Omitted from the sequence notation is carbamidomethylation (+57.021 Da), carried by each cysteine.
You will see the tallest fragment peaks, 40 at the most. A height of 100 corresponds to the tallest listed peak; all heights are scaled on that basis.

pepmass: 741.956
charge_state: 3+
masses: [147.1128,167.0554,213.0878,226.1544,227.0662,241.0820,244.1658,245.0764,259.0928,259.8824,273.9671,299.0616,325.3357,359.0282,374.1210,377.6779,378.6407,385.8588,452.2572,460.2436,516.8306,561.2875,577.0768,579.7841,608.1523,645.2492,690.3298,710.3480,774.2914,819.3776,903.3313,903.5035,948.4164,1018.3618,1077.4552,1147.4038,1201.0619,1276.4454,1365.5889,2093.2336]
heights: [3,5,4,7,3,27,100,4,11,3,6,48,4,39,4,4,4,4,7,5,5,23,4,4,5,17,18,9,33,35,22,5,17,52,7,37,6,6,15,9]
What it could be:
#1 DREDEEEDEEEEETTDPK (firm)
Modified residues: none; Elemental formula: C86H130N22O47; Monoisotopic mass: 2222.8459 Da; Share of listed intensity explained: 71%; Bond coverage: 12 of 17; Order taken from the database: D1-E5, T15-D16
Labelled peaks: 244.1658 y2, 1018.3618 b8, 1147.4038 b9, 819.3776 y7, 774.2914 b6, 241.0820 int(EE-H2O), 561.2875 y5, 903.3313 b7, 690.3298 y6, 645.2492 b5, 948.4164 y8, 259.0928 int(EE), 1077.4552 y9, 226.1544 y2-H2O, 1276.4454 b10, 460.2436 y4, 245.0764 int(ED), 374.1210 int(EDE), 213.0878 int(DP), 378.6407 b6-H2O++, 147.1128 y1, 227.0662 int(ED-H2O)

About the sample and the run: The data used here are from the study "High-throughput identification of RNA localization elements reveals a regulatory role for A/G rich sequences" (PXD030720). Sample: Mus musculus. Conditions of this sample: material: RNA pull-down eluate from differentiated neuronal cell lysate; extract: desthiobiotinylated RNA affinity purification. The digest was prepared with trypsin. Source instrument: Q Exactive HF. Fragments with a clear isotope pattern were recalculated as singly charged ions.